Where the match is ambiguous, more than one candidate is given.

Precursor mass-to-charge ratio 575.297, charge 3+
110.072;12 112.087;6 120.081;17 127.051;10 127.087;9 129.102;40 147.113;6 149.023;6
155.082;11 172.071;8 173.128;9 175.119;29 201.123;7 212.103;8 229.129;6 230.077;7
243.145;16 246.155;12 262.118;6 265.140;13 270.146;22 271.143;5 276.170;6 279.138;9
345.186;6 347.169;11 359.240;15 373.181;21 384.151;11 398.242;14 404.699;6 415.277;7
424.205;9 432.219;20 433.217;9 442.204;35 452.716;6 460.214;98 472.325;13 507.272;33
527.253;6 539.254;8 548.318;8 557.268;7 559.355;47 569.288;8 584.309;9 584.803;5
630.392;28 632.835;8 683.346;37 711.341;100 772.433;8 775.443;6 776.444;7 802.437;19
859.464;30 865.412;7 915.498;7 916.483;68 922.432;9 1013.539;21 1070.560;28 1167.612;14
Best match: RSESPPGPGGD[Carbamidomethyl]ASLLAR - 0.90
Mods: carbamidomethylation on D11
Monoisotopic mass: 1722.8649 Da
Matched intensity: 78%
Cleavages seen: 14 of 16
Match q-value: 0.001
Taxon: Homo sapiens
Matched peaks: y1 = 175.119, y2 = 246.155, y3 = 359.240, y4 = 472.325, y5 = 559.355, y6 = 630.392, y7 = 802.437, y8 = 859.464, y9 = 916.483, y10 = 1013.539, y10^2 = 507.272, y11 = 1070.560, y12 = 1167.612, y12^2 = 584.309, y13^2 = 632.835, b3 = 373.181, b4 = 460.214, b5 = 557.268, b5^2 = 279.138, b7 = 711.341, b8^2 = 404.699, b9 = 865.412, b9^2 = 433.217, b10 = 922.432, y2-17 = 229.129, b4-18 = 442.204, b5-18 = 539.254, b7-18^2 = 347.169, b9-18^2 = 424.205, b10-18^2 = 452.716, a3 = 345.186, a4 = 432.219, a7 = 683.346, prec-18^3 = 569.288, internal PG-28 = 127.087, internal PG = 155.082, internal SL-28 = 173.128, internal SL = 201.123, internal GPG = 212.103, internal GD[Carbamidomethyl] = 230.077, internal PGGD[Carbamidomethyl] = 384.151, immonium R-17 = 112.087

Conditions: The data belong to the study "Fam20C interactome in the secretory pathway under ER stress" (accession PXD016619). The sample material stems from Homo sapiens. Conditions of this sample: strain: HepG2; material: cells; genotype: FLAG-tagged Fam20C overexpression; extract: anti-FLAG immunoprecipitation, in-gel digest. The digest was prepared with trypsin. MS/MS on Q Exactive, fragmentation by HCD.